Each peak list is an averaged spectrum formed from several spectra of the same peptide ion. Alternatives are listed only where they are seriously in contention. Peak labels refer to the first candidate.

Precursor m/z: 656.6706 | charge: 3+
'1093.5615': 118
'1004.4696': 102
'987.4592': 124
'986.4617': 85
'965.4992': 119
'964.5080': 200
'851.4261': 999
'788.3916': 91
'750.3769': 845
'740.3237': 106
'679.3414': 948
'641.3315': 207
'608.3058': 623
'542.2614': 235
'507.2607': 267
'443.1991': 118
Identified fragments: y4 at 507.2607, y5 at 608.3058, y6 at 679.3414, y7 at 750.3769, y8 at 851.4261, y9 at 964.5080, b4 at 443.1991, b5 at 542.2614, b6 at 641.3315, b7 at 788.3916, b9 at 1004.4696, b9-H2O at 986.4617, y9 M+1 at 965.4992
Candidates, best first: {"GQAWVVFSEITAATNAFR": "99%"}
Mods: none
Formula: C90H134N24O26
Calculated mass: 1966.9901 Da
Cleavages seen: 10 of 17

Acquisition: The sample was taken from Zea mays. Fragment ions were generated by CID.